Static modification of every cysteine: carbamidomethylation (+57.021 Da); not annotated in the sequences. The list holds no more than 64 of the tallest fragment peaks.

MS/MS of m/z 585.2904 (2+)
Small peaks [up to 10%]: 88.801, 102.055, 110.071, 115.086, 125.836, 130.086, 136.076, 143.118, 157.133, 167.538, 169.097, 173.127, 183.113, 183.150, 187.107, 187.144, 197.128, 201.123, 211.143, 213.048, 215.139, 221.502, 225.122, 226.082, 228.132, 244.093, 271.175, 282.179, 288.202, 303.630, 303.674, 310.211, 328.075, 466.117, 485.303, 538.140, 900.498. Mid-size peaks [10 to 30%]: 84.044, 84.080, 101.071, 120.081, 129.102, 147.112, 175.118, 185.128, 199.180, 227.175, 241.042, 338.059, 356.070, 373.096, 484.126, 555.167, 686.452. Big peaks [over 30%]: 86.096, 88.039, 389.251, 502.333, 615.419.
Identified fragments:
m/z 175.118: y1 +R
m/z 288.202: y2 +L
m/z 389.251: y3 +T
m/z 502.333: y4 +I
m/z 615.419: y5 +L
m/z 686.452: y6 +A
m/z 484.126: b3 +CCY
m/z 555.167: b4 +A
m/z 271.175: y2-NH3
m/z 485.303: y4-NH3
m/z 466.117: b3-H2O
m/z 157.133: internal-AL-CO
m/z 185.128: internal-AL
m/z 187.144: internal-IT-CO
m/z 197.128: internal-IT-H2O
m/z 199.180: internal-LI-CO
m/z 215.139: internal-IT
m/z 227.175: internal-LI
m/z 86.096: L/I immonium
m/z 136.076: Y immonium
Candidate: CCYALITLR [45%]; else CCYLAITLR [30%]
Two adjacent residues could be the other way round.

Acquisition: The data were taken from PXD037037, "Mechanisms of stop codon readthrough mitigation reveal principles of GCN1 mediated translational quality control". The study's record names Caenorhabditis elegans and Homo sapiens. Proteolysis: trypsin. Instrument used: Q Exactive HF. Fragmentation used: HCD.